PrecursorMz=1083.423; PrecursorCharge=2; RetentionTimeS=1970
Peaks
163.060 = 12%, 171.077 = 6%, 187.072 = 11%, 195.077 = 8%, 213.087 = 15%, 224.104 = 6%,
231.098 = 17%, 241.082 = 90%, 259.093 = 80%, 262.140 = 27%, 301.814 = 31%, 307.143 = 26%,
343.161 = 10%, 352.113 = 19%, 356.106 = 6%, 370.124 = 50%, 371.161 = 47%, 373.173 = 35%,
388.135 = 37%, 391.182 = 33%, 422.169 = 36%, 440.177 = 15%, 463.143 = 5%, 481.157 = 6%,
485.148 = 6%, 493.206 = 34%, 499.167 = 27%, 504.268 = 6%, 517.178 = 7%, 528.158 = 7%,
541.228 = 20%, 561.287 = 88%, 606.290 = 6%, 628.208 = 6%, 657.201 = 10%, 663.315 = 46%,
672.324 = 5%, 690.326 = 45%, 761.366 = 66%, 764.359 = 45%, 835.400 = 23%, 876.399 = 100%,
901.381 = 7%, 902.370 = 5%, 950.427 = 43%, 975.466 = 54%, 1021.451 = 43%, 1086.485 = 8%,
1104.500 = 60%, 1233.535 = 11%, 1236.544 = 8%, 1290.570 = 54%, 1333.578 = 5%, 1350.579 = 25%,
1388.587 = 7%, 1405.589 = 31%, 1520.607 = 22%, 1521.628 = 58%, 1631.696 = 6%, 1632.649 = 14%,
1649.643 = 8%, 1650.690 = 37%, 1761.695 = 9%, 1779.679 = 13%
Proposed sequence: EEEEEDDGEEVDAEGIEDK, probability 99%
Modified residues: none
Chemical formula: C85H128N20O46
Calculated mass: 2164.8292 Da
Intensity explained: 59%
Precursor neutral mass: 2164.831 Da
Stretches of unproven order: D18-K19
Identified fragments:
262.140: y(2)
391.182: y(3)
504.268: y(4)
561.287: y(5)
690.326: y(6)
761.366: y(7)
876.399: y(8)
975.466: y(9)
1104.500: y(10)
1233.535: y(11)
1290.570: y(12)
1405.589: y(13)
1520.607: y(14)
1649.643: y(15)
259.093: b(2)
388.135: b(3)
517.178: b(4)
373.173: y(3)-H2O
672.324: y(6)-H2O
1086.485: y(10)-H2O
1388.587: y(13)-NH3
1632.649: y(15)-NH3
1761.695: y(16)-NH3
241.082: b(2)-H2O
370.124: b(3)-H2O
499.167: b(4)-H2O
628.208: b(5)-H2O
231.098: a(2)
187.072: internal-GE

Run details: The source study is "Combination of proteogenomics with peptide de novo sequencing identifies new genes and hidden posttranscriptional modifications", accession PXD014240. The sample material stems from Sordaria macrospora. Experimental condition: strain: R19027 (wild type); genotype: wild type; genome: PRJNA391581; material: mycelium; time: 7 days; medium: BMM liquid medium; method: trypsin digestion, pH 8. Digestion of the proteins employed trypsin.